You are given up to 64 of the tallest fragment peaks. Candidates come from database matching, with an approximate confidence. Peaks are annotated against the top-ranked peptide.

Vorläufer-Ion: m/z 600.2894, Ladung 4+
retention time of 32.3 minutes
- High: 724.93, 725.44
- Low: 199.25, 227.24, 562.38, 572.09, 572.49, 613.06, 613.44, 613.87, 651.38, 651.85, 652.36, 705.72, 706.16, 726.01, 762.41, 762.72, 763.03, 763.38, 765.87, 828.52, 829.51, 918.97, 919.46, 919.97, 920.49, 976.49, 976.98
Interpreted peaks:
- y16++, 918.97
- y16+++, 613.06
- y17+++, 651.38
- y18+++, 705.72
- y19+++, 724.93
- y20+++, 762.41
- b2, 227.24
- a2, 199.25
Peptide call: LLGYDPEESFHVDEEALAHAR, probability 0.90
Mods: none | Precursor error: +2.0 ppm | Bonds covered: 5 of 20 | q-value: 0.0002 | Protein: Transketolase (Blon_1096, B7GQV6) | Order not shown by the fragments: P6-R21

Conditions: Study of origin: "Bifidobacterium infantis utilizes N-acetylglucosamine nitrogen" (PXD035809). The study covers Bifidobacterium longum subsp. infantis and Bifidobacterium longum subsp. infantis ATCC 15697 = JCM 1222 = DSM 20088. Sample details: strain: ATCC 15697 (UMA 272); material: cells; medium: modified MRS with L-cysteine 0.03% only; time: mid-exponential phase. Proteolytic enzyme: trypsin. The spectra were recorded on Orbitrap Fusion. The fragment scans are low resolution (about ±0.5 m/z).